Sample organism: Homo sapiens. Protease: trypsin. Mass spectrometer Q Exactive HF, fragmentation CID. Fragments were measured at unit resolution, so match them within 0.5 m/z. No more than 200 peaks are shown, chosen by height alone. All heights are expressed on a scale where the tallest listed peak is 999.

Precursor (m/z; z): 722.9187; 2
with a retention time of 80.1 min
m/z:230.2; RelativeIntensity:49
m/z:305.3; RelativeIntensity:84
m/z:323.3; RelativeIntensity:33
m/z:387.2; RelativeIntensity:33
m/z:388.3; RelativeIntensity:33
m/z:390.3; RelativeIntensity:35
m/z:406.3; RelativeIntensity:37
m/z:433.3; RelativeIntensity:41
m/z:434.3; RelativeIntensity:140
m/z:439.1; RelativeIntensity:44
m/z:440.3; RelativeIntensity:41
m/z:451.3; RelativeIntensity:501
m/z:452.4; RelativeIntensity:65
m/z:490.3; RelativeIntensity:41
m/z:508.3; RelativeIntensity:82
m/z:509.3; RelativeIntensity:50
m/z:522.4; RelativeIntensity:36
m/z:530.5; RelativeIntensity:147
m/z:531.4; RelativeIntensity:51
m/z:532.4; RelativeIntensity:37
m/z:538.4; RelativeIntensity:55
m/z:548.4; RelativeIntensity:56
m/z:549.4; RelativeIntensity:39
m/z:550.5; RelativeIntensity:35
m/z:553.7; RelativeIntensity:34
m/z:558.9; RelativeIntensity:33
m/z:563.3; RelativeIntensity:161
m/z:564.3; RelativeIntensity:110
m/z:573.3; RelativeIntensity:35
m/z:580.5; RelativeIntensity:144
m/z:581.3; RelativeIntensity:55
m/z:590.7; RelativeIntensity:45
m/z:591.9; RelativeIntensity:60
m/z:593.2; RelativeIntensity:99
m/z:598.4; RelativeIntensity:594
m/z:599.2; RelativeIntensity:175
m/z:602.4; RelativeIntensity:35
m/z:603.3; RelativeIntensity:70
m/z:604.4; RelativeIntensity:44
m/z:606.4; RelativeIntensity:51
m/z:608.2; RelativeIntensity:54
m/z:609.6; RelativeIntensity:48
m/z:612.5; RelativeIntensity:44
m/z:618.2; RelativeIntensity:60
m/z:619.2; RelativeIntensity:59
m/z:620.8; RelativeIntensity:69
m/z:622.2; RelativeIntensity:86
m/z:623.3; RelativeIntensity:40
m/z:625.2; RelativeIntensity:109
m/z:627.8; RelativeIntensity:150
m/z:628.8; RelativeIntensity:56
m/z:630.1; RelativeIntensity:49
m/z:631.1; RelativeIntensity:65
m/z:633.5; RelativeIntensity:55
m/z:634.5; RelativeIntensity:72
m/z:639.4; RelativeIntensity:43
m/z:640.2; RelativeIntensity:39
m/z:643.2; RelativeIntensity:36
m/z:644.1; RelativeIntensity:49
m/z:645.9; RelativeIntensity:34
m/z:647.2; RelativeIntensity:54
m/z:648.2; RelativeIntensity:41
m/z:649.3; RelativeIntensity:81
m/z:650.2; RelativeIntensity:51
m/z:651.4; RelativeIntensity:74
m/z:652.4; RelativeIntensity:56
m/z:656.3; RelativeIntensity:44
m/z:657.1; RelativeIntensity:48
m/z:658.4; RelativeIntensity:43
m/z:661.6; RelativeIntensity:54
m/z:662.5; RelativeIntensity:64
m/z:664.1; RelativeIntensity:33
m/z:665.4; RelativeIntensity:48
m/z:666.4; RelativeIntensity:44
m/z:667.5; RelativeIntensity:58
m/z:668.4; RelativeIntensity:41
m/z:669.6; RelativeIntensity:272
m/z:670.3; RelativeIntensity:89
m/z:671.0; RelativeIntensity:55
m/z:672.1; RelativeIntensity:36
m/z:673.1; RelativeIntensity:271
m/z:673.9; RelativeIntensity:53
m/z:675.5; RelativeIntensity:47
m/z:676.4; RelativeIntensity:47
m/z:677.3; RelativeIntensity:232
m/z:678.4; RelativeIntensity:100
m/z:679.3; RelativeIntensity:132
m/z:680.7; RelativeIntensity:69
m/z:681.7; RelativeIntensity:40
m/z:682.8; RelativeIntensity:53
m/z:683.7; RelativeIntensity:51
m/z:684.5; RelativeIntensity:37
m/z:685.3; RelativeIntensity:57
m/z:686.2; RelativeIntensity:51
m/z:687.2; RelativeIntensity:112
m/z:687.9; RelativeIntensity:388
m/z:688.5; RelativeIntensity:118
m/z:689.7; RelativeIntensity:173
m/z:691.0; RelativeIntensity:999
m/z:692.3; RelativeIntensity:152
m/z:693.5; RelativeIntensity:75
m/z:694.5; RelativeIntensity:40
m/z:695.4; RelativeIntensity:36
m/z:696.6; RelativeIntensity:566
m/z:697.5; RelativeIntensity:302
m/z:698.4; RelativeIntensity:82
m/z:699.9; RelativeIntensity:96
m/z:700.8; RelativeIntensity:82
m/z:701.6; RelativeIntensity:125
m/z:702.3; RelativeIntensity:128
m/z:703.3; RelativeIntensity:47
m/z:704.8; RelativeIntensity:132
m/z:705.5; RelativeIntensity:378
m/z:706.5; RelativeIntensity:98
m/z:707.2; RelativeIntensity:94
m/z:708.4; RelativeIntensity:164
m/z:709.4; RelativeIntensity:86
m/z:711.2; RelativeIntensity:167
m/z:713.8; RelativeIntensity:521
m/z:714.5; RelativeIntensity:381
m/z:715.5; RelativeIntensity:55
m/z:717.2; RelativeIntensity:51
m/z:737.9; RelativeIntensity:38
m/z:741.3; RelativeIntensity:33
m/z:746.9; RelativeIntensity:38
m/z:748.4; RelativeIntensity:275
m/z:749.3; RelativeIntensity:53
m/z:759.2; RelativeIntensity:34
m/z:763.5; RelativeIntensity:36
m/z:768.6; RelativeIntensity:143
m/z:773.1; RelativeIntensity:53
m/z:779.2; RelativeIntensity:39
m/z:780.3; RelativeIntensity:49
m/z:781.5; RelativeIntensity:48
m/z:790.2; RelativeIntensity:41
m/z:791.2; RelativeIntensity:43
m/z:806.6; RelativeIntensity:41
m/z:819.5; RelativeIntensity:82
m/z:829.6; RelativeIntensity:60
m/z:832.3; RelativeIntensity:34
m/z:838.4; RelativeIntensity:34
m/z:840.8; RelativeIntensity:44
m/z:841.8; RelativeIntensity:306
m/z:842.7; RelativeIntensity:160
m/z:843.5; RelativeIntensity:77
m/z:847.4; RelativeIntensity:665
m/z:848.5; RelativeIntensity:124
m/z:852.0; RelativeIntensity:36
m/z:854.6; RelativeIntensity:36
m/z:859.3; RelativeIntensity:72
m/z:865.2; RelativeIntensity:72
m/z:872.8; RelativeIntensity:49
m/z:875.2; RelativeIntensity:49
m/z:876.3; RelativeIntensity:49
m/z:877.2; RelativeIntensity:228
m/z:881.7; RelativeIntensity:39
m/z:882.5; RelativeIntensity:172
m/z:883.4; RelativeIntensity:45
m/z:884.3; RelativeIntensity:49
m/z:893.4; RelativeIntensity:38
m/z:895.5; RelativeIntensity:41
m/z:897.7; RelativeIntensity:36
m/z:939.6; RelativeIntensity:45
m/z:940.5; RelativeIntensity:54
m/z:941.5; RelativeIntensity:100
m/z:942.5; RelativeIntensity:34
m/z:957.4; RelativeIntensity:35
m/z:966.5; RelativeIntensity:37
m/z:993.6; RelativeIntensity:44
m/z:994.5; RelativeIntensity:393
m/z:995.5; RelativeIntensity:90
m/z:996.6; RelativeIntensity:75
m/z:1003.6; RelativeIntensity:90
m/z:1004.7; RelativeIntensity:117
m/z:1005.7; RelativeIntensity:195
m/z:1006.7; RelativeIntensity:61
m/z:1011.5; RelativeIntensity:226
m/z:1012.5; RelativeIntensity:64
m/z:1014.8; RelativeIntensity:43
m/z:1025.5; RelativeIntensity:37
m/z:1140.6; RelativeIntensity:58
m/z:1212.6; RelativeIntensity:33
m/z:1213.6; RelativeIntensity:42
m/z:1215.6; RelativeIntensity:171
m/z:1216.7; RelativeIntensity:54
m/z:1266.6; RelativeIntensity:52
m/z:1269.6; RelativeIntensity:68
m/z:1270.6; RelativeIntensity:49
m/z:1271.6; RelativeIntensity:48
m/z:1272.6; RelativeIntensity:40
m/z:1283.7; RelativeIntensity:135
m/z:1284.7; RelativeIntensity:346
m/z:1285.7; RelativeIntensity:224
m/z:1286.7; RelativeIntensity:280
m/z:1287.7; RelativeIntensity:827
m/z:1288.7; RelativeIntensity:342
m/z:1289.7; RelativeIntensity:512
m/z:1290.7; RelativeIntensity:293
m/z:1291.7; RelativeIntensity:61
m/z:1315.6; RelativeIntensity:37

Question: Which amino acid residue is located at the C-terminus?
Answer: K, lysine.

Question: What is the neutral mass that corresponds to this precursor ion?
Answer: Subtract 1.00728 from the m/z and multiply the result by 2: 1443.823 Da.

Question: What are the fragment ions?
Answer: 451.3 is y1+ +K(+304.21) | 598.4 is y2+ +F | 697.5 is y3+ +V | 768.6 is y4+ +A | 882.5 is y5+ +N | 1011.5 is y6+ +E | 434.3 is b1+ +(+304.21)-E | 563.3 is b2+ +E | 677.3 is b3+ +N | 748.4 is b4+ +A | 847.4 is b5+ +V | 994.5 is b6+ +F | 993.6 is y6-H2O+ | 406.3 is a1+ | 649.3 is a3+ | 713.8 is precursor-H2O++ | 452.4 is y1+ isotope | 599.2 is y2+ isotope | 678.4 is b3+ isotope | 698.4 is y3+ isotope | 749.3 is b4+ isotope | 848.5 is b5+ isotope | 883.4 is y5+ isotope | 995.5 is b6+ isotope | 1012.5 is y6+ isotope

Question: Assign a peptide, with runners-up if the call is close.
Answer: {"(+304.21)-EENAVFK(+304.21)": "99%"}

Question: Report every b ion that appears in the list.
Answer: b1, b2, b3, b4, b5 and b6.